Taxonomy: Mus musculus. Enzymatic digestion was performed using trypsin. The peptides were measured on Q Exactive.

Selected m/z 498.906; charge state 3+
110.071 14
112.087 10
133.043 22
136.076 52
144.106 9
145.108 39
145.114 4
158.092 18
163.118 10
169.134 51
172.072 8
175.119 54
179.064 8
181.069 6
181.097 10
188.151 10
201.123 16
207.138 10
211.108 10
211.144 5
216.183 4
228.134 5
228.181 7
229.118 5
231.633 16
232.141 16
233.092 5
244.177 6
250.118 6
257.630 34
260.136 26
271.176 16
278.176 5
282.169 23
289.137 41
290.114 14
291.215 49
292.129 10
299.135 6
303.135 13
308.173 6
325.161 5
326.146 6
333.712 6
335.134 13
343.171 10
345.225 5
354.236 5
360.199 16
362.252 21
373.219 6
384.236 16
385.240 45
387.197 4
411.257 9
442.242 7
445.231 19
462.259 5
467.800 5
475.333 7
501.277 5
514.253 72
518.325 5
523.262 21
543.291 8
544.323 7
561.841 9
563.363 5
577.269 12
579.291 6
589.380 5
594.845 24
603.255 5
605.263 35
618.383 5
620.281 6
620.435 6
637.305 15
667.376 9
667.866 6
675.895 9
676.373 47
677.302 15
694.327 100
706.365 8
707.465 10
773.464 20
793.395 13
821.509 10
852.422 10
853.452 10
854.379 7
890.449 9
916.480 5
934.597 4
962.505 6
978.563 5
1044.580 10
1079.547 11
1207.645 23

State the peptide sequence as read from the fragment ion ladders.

Precursor: m/z 498.906; charge: 3+; neutral mass: 1493.696 Da.

y-ion series, C-terminus onward, starting at 19.018 (water plus a proton):
y1 175.119: +156.101 = R
y2 232.141: +57.022 = G
y3 360.199: +128.058 = Q
y4 523.262: +163.063 = Y
y5 637.305: +114.043 = N
y6 694.327: +57.022 = G
y7 793.395: +99.068 = V
y8 890.449: +97.054 = P
Between the last y ion and the whole peptide (MH+): 604.25 = a gap of unknown composition

Series: b; read from: N-terminus; start: a proton (1.007):
b1 282.169: +281.162 = H with the terminal +144.10
b2 445.231: +163.062 = Y
b3 605.263: +160.032 = C(+57.02)

Match: [iTRAQ4plex]-HYC[Carbamidomethyl]PVGNYQGR, calculated mass 1493.696 Da.

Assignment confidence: secure, 99%
Fragment assignments:
110.071 → H immonium
112.087 → R-NH3 immonium
133.043 → C(cam) immonium
136.076 → Y immonium
145.108 → whole tag
158.092 → y1-NH3
175.119 → y1
232.141 → y2
282.169 → b1
303.135 → b3++
335.134 → int(GNY)
343.171 → y3-NH3
360.199 → y3
445.231 → b2
523.262 → y4
577.269 → a3
605.263 → b3
620.281 → y5-NH3
637.305 → y5
677.302 → y6-NH3
694.327 → y6
793.395 → y7
890.449 → y8